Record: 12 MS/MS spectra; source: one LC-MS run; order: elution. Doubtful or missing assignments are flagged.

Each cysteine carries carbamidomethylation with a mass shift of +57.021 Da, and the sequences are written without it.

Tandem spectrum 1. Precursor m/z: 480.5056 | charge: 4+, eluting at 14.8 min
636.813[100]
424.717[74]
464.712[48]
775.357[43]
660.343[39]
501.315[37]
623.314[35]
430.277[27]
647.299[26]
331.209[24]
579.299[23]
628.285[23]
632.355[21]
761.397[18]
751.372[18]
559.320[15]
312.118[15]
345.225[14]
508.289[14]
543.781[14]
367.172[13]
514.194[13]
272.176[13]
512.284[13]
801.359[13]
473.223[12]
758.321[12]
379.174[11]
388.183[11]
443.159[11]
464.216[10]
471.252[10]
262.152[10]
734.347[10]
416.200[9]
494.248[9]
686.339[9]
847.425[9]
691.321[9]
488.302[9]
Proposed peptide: VGKAPDNDVVIDHPTVSR
Estimated confidence: 0.60
Runners-up: something unlisted [0.40]
Precursor neutral mass: 1917.993 Da
Assignments: 262.152 y2, 512.284 y9++, 559.320 y5

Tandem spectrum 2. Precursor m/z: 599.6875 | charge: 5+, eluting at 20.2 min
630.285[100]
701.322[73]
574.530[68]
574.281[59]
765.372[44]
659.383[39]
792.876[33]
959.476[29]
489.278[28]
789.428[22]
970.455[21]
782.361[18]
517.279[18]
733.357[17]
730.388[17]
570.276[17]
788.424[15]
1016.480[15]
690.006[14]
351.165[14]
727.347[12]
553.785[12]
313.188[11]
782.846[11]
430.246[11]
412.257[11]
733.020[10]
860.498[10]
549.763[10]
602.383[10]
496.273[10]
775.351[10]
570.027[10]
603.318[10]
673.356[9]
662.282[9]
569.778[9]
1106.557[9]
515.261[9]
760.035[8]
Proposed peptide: RPSSSDAPEDEDEFKVVDMSGNTVVKR
Estimated confidence: 0.90
Elemental formula: C124H200N36O48S | Share of listed intensity explained: 39% | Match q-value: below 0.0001 | Species: Myxococcus xanthus | Precursor neutral mass: 2993.401 Da | Order not shown by the fragments: R1-S5, D10-V16, S20-R27
Assignments: 351.165 b7++, 496.273 y9++, 515.261 b5, 553.785 y10++, 603.318 y11++, 630.285 b6, 690.006 y18+++, 701.322 b7, 733.020 y19+++, 733.357 y19+++ M+1, 765.372 y20+++, 860.498 y8, 1106.557 y10

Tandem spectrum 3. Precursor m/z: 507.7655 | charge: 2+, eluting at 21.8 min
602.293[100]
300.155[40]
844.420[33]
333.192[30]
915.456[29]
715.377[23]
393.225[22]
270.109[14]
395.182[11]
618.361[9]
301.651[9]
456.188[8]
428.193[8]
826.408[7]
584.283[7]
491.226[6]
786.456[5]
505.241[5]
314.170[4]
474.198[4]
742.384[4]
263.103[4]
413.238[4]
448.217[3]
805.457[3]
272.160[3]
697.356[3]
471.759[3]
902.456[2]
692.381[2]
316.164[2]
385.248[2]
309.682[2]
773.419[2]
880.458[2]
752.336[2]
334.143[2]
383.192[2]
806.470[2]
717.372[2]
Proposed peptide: VAELPGDWK
Estimated confidence: 0.99
Elemental formula: C47H71N11O14 | Share of listed intensity explained: 76% | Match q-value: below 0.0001 | Species: Myxococcus xanthus | Precursor neutral mass: 1013.516 Da | Order not shown by the fragments: W8-K9
Assignments: 270.109 int PGD, 272.160 a3, 300.155 b3, 301.651 y5++, 314.170 int AEL, 316.164 y2-NH3, 333.192 y2, 383.192 int LPGD, 413.238 b4, 448.217 y3, 456.188 int PGDW, 505.241 y4, 584.283 y5-H2O, 602.293 y5, 715.377 y6, 826.408 y7-H2O, 844.420 y7, 915.456 y8

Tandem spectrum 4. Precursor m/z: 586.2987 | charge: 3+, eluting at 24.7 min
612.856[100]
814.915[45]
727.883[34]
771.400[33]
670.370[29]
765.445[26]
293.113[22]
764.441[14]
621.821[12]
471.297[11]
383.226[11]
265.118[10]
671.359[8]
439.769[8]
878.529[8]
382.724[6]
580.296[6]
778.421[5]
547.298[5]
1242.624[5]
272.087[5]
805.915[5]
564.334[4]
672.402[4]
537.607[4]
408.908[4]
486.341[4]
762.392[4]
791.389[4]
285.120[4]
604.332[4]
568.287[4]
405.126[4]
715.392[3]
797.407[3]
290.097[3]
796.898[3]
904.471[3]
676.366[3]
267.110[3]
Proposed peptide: GASSDDPADRLGEVLVR
Estimated confidence: 0.99
Elemental formula: C72H121N23O28 | Share of listed intensity explained: 63% | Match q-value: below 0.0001 | Species: Myxococcus xanthus | Precursor neutral mass: 1755.874 Da | Order not shown by the fragments: G1-A2, A8-D9, R10-L11, G12-E13, V14-R17
Assignments: 272.087 int SSD-H2O, 285.120 b4-H2O, 290.097 int SSD, 405.126 int SSDD, 471.297 y8++, 486.341 y4, 564.334 y10++, 580.296 precursor-H2O+++, 612.856 y11++, 670.370 y12++, 672.402 y6, 727.883 y13++, 762.392 y14-H2O++, 771.400 y14++, 805.915 y15-H2O++, 814.915 y15++

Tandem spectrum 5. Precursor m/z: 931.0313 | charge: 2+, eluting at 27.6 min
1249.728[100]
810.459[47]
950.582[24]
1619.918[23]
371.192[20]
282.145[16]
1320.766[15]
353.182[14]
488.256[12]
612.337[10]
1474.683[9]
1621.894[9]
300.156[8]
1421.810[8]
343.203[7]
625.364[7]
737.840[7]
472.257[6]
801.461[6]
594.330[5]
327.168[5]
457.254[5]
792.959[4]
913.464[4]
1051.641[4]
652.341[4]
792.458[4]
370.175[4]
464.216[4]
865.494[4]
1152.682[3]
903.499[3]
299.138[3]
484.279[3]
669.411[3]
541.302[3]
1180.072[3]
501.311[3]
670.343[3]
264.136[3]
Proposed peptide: LQPTTAPTTPALLVNPAR
Estimated confidence: 0.99
Elemental formula: C83H141N23O25 | Share of listed intensity explained: 76% | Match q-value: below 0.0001 | Species: Myxococcus xanthus | Precursor neutral mass: 1860.048 Da | Order not shown by the fragments: L1-Q2, P3-T4, P10-L12, L13-V14, P16-R18
Assignments: 282.145 int PTT-H2O, 300.156 int PTT, 327.168 int QPT, 343.203 y3, 371.192 int PTTA, 457.254 y4, 541.302 b5, 594.330 b6-H2O, 612.337 b6, 625.364 y12++, 669.411 y6, 801.461 y16-H2O++, 810.459 y16++, 865.494 y17-H2O++, 950.582 y9, 1051.641 y10, 1152.682 y11, 1249.728 y12, 1320.766 y13, 1421.810 y14, 1619.918 y16

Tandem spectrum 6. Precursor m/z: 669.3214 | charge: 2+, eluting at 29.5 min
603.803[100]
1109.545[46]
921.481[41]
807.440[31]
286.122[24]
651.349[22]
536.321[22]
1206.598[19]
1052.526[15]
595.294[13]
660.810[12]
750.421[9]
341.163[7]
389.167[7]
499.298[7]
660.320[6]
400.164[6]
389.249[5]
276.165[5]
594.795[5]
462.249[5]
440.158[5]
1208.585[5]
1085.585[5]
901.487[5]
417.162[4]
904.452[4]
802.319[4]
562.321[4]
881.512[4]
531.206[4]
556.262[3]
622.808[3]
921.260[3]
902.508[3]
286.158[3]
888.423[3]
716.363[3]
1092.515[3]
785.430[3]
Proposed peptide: MPGMNGVDFLTR
Estimated confidence: 0.99
Elemental formula: C57H92N16O17S2 | Share of listed intensity explained: 85% | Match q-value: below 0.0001 | Species: Myxococcus xanthus | Precursor neutral mass: 1336.628 Da | Order not shown by the fragments: T11-R12
Assignments: 276.165 y2, 286.122 b3, 389.167 a4, 389.249 y3, 400.164 int PGMN, 417.162 b4, 531.206 b5, 536.321 y4, 594.795 y11-H2O++, 595.294 y11-NH3++, 603.803 y11++, 651.349 y5, 660.320 precursor-H2O++, 660.810 precursor-NH3++, 750.421 y6, 802.319 b8, 807.440 y7, 904.452 y8-NH3, 921.481 y8, 1052.526 y9, 1092.515 y10-NH3, 1109.545 y10, 1206.598 y11

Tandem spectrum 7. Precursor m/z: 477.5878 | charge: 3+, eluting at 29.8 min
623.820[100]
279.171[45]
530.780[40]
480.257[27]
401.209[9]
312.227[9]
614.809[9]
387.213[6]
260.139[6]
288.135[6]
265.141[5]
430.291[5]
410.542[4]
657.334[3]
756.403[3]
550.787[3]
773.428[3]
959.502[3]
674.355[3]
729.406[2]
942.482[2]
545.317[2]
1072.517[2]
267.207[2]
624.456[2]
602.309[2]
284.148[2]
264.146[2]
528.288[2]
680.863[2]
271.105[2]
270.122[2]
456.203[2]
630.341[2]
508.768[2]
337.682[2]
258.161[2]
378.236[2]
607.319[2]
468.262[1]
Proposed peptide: AIWTWVEDVRR
Estimated confidence: 0.99
Elemental formula: C66H99N19O17 | Share of listed intensity explained: 68% | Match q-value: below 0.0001 | Species: Myxococcus xanthus | Precursor neutral mass: 1429.742 Da | Order not shown by the fragments: A1-I2, V9-R11
Assignments: 260.139 int WT-CO, 270.122 int WT-H2O, 288.135 int WT, 337.682 y5++, 387.213 y6++, 430.291 y3, 480.257 y7++, 528.288 y4-NH3, 530.780 y8++, 545.317 y4, 614.809 y9-H2O++, 623.820 y9++, 657.334 y5-NH3, 674.355 y5, 756.403 y6-NH3, 773.428 y6, 942.482 y7-NH3, 959.502 y7

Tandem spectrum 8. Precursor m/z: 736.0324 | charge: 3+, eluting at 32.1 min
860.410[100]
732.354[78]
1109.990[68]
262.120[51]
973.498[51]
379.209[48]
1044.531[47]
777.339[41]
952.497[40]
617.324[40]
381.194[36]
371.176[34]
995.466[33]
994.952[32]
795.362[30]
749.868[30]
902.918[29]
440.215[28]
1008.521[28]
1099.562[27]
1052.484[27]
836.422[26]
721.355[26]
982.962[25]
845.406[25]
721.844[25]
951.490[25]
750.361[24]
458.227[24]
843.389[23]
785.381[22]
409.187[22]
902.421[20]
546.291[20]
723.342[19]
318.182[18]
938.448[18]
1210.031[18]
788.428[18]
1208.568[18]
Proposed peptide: GTAFFIAGPDGQALQDAELER
Estimated confidence: 0.90
Elemental formula: C97H148N26O33 | Share of listed intensity explained: 33% | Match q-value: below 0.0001 | Species: Myxococcus xanthus | Precursor neutral mass: 2205.075 Da | Order not shown by the fragments: G1-I6, P9-Q12, E18-R21
Assignments: 546.291 y4, 617.324 y5, 721.355 y13++, 732.354 y6, 749.868 y14++, 785.381 y15++, 843.389 y7-NH3, 860.410 y7, 973.498 y8, 1044.531 y9
Probably co-isolated: GFGFIAQDDGGADVFCHHTAIQTDGFR, charge 4, m/z 735.58; its peaks: 262.120 b3, 379.209 y3, 409.187 b4, 723.342 y6, 836.422 y7

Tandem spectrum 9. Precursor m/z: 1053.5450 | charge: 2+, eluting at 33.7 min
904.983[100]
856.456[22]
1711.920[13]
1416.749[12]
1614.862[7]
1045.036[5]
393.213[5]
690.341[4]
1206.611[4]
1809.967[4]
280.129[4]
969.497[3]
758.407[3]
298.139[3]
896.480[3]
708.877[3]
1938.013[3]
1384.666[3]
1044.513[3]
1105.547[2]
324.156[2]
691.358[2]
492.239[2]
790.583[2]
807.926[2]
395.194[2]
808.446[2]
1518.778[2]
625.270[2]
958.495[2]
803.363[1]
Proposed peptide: APEPPPTPLTFAEAQAELAR
Estimated confidence: 0.90
Elemental formula: C95H148N24O30 | Share of listed intensity explained: 91% | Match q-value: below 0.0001 | Species: Myxococcus xanthus | Precursor neutral mass: 2105.075 Da | Order not shown by the fragments: A1-P2, P6-T7, P8-L9, A12-E13, A14-R20
Assignments: 280.129 b3-H2O, 298.139 b3, 324.156 int PEP, 393.213 int PPPT, 395.194 b4, 492.239 b5, 690.341 b7, 708.877 y13++, 758.407 y7, 807.926 y15++, 856.456 y16++, 896.480 y17-NH3++, 904.983 y17++, 958.495 y9, 969.497 y18++, 1045.036 precursor-NH3++, 1105.547 y10, 1206.611 y11, 1416.749 y13, 1614.862 y15, 1711.920 y16, 1938.013 y18

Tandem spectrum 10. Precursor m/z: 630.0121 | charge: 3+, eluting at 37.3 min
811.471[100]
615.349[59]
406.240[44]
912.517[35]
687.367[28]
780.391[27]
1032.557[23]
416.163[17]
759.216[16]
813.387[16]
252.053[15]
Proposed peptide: VLTDGFFPVTPVTELPR
Estimated confidence: 0.90
Elemental formula: C89H138N20O25 | Share of listed intensity explained: 70% | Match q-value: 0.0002 | Species: Myxococcus xanthus | Precursor neutral mass: 1887.014 Da | Order not shown by the fragments: V1-F7, P8-V9, P11-V12, T13-R17
Assignments: 406.240 y7++, 615.349 y5, 780.391 b7, 811.471 y7, 912.517 y8

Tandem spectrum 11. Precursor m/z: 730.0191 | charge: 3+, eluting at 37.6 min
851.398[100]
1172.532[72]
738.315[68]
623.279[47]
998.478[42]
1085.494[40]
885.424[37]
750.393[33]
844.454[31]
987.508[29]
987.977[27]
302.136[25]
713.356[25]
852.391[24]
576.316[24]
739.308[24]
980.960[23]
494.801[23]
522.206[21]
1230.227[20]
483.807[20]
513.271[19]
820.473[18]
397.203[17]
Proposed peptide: TAEALSSAATLSSFLDTTMDR
Estimated confidence: 0.90
Elemental formula: C91H150N24O36S | Share of listed intensity explained: 56% | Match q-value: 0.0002 | Species: Myxococcus xanthus | Precursor neutral mass: 2187.035 Da | Order not shown by the fragments: T1-E3, A4-L11, T17-R21
Assignments: 302.136 b3, 623.279 y5, 713.356 b8-H2O, 738.315 y6, 851.398 y7, 885.424 b10-H2O, 998.478 y8, 1085.494 y9, 1172.532 y10

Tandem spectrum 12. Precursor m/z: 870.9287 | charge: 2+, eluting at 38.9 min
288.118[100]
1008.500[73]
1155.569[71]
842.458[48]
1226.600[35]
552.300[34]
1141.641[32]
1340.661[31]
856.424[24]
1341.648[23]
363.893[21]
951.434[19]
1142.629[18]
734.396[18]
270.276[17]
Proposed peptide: SEALNAFGNDAVYIEK
Estimated confidence: 0.90
Elemental formula: C77H117N19O27 | Share of listed intensity explained: 61% | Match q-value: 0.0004 | Species: Myxococcus xanthus | Precursor neutral mass: 1739.843 Da | Order not shown by the fragments: S1-A3, G8-V12, Y13-K16
Assignments: 288.118 b3, 552.300 y4, 1008.500 y9, 1155.569 y10, 1226.600 y11, 1340.661 y12

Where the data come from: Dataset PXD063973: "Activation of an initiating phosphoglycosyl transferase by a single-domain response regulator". Sample origin: Myxococcus xanthus DK 1622. The study asks how the phosphorylated single-domain response regulator EpsW activates exopolysaccharide biosynthesis in Myxococcus xanthus. It compares whole-cell proteomes of an epsW deletion mutant and wild type, and uses MiniTurbo proximity labelling (mTurbo-EpsW versus an sfGFP-mTurbo control) in wild type, difE and difD difG mutant backgrounds to find EpsW interaction partners. Sample details: strain: DK1622 background; material: cells. The peptides come from proteins digested with trypsin. Tandem mass spectra were obtained on Orbitrap Exploris 480 by means of HCD fragmentation.